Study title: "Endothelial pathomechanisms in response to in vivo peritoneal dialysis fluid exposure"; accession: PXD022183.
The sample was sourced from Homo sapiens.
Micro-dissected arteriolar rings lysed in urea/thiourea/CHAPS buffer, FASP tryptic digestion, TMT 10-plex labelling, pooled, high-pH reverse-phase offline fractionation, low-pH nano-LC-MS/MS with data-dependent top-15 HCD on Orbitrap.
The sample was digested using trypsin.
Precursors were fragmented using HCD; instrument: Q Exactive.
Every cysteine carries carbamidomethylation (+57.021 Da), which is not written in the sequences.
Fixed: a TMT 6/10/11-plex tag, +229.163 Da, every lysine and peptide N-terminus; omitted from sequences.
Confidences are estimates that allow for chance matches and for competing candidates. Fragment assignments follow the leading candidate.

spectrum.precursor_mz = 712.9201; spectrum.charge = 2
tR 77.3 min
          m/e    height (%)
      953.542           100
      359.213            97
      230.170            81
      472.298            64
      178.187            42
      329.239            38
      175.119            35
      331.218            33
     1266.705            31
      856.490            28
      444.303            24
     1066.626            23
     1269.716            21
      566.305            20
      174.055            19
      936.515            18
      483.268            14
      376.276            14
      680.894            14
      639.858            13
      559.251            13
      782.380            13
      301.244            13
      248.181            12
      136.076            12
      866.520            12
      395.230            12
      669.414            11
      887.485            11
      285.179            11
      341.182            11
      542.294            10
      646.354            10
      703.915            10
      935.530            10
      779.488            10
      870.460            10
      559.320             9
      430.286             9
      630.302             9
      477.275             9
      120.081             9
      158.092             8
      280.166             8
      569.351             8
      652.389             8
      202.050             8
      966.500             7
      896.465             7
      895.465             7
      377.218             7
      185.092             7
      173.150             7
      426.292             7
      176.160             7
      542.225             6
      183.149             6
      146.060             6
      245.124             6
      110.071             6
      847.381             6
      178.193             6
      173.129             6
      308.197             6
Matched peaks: 175.119 [y1] | 559.320 [y5] | 280.166 [y5²⁺] | 646.354 [y6] | 856.490 [y8] | 953.542 [y9] | 477.275 [y9²⁺] | 1066.626 [y10] | 359.213 [b1] | 472.298 [b2] | 569.351 [b3] | 779.488 [b5] | 866.520 [b6] | 158.092 [y1-NH3] | 245.124 [y2-NH3] | 542.294 [y5-NH3] | 935.530 [y9-H2O] | 936.515 [y9-NH3] | 331.218 [a1] | 444.303 [a2] | 703.915 [precursor-H2O²⁺] | 185.092 [int(SP)] | 308.197 [int(LPP)] | 395.230 [int(PPLS)] | 230.170 [whole tag]
What it could be: {"ELPPLSPSLSR": "secure"}
Mods: only the fixed ones | Chemical formula: C61[13C]4H110N15[15N]O19 | Calculated mass: 1423.8238 Da | Intensity explained: 57% | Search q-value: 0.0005 | Observed mass: 1423.826 Da | Residues whose order the peaks leave open: P4-L5, P7-S10